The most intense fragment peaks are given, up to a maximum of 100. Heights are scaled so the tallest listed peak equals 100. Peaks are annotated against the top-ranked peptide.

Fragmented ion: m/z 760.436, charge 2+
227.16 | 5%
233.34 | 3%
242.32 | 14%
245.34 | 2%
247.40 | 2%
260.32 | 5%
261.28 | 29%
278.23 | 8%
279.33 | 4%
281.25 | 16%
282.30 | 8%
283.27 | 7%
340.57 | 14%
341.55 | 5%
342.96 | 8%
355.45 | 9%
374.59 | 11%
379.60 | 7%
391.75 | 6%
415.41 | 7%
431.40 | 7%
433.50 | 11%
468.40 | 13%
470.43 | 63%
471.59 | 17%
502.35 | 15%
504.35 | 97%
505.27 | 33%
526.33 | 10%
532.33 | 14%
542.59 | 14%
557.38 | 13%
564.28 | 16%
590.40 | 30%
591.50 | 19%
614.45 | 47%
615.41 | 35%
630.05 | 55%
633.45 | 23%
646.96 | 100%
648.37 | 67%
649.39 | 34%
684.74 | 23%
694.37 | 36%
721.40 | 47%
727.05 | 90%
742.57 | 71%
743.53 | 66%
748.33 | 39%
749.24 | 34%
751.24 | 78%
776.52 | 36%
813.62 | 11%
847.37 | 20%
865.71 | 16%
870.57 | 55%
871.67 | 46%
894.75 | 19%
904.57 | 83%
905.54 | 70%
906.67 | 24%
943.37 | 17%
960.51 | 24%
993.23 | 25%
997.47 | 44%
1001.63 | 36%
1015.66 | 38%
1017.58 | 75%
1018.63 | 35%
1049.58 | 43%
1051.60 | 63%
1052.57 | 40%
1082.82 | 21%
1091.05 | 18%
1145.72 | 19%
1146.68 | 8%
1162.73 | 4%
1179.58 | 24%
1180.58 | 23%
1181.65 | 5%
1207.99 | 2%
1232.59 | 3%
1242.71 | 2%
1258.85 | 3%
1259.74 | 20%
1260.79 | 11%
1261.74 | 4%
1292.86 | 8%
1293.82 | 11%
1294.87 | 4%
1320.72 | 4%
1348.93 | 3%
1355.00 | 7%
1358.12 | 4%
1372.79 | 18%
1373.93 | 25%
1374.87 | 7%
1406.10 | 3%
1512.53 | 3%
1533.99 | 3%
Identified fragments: y2 +LK (260.32), y4 +NQ (502.35), y6 +QL (743.53), b12 (1373.93), y2-H2O (242.32), b4-H2O (433.50), b11-H2O (1242.71), parent-H2O++ (751.24), b12 iso1 (1374.87)
Possible sequences:
  LSHLTPQQLNQLK (confidence 0.85)
Mods: none
Elemental formula: C67H114N20O20
From protein: Histidinol dehydrogenase (hisD, P73058)
Protein positions: 7-19
Residues the ladder does not order: L1-Q7, Q8-L9, N10-Q11

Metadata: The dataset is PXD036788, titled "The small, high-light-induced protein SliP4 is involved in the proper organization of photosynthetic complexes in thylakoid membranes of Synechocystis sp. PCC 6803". The sample analysed here came from Synechocystis sp. PCC 6803. The enzyme used for digestion was trypsin. The mass spectrometer used for acquisition was LTQ Orbitrap Velos. Fragment m/z values are accurate only to about 0.5.